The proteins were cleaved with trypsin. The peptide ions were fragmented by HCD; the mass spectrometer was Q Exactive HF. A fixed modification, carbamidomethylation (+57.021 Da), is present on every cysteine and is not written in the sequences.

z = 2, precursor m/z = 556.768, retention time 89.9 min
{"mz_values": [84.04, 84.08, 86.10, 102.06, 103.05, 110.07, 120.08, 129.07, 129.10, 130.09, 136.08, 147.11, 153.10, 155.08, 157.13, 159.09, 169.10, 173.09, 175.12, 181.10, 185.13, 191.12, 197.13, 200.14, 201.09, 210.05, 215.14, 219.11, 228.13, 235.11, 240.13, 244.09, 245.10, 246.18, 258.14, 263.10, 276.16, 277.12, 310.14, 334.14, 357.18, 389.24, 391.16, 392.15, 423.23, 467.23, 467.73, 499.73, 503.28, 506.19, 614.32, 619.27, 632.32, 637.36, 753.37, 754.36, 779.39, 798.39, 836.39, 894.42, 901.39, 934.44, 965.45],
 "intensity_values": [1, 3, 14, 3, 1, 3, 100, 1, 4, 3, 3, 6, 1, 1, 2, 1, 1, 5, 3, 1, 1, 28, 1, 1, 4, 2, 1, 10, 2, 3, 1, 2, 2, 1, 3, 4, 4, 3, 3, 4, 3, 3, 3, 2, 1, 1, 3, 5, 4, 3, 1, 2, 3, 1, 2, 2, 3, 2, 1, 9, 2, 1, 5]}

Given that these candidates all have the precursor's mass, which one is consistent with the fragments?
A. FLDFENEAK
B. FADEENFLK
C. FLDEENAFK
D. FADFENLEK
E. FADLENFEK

Answer: D, FADFENLEK. How many b and y ions does each candidate match? 2 for A, 6 for B, 3 for C, 10 for D and 8 for E.

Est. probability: 0.99
Assignments: [(84.04, "Imm-E-H2O"), (84.08, "Imm-K-NH3"), (86.10, "Imm-L/I"), (102.06, "Imm-E"), (120.08, "Imm-F"), (129.10, "y1-H2O+"), (130.09, "y1-NH3+"), (147.11, "y1+"), (191.12, "a2+"), (200.14, "NL-CO internal"), (219.11, "b2+"), (228.13, "NL internal"), (235.11, "DF-CO internal"), (244.09, "EN internal"), (258.14, "y2-H2O+"), (263.10, "DF internal"), (276.16, "y2+"), (277.12, "FE internal"), (334.14, "b3+"), (357.18, "ENL internal"), (389.24, "y3+"), (391.16, "FEN internal"), (392.15, "DFE internal"), (503.28, "y4+"), (506.19, "DFEN internal"), (614.32, "y5-H2O+"), (632.32, "y5+"), (779.39, "y6+"), (894.42, "y7+"), (965.45, "y8+")]